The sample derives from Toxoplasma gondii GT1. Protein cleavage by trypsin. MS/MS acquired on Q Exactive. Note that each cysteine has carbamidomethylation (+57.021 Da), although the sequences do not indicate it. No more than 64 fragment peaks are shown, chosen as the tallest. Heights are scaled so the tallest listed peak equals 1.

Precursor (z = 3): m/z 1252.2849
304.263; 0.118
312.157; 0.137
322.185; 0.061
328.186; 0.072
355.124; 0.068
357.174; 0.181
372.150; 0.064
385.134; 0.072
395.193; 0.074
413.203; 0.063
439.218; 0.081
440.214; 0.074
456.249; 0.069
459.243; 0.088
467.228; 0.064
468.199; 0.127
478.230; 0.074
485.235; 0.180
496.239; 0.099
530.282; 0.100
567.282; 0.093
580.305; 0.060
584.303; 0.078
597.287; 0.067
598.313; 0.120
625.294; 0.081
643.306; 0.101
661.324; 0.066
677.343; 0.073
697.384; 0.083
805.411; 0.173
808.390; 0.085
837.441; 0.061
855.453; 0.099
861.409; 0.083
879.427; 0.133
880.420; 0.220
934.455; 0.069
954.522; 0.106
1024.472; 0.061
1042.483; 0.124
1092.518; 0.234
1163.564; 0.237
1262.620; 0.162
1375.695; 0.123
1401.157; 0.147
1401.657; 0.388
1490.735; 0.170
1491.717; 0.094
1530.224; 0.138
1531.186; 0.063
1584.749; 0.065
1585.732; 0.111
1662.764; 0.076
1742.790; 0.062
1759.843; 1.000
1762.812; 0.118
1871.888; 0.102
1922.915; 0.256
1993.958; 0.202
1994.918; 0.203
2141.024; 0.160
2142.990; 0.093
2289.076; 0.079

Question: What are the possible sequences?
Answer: LQQDLVSAVPDVTTFFAYPGDDIVAGTEGAFAHFR - 99%

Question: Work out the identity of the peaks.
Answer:
322.185 → y2
459.243 → y3
530.282 → y4
677.343 → y5
805.411 → y7
934.455 → y8
1092.518 → y10
1163.564 → y11
1262.620 → y12
1375.695 → y13
1490.735 → y14
1662.764 → y16
1759.843 → y17
880.420 → y17^2+
1922.915 → y18
1993.958 → y19
2141.024 → y20
1401.157 → y26^2+
485.235 → b4
598.313 → b5
697.384 → b6
855.453 → b8
954.522 → b9
1742.790 → y17-NH3
467.228 → b4-H2O
580.305 → b5-H2O
837.441 → b8-H2O
312.157 → internal VPD
328.186 → internal DLV
357.174 → internal QDL
372.150 → internal QQD
385.134 → internal PGDD
413.203 → internal PDVT
597.287 → internal PGDDIV
1401.657 → y26^2+ isotope

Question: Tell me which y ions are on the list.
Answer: y2, y3, y4, y5, y7, y8, y10, y11, y12, y13, y14, y16, y17, y18, y19, y20 and y26.

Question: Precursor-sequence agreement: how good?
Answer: Against the calculated m/z of 1252.2844, the error is +0.4 ppm.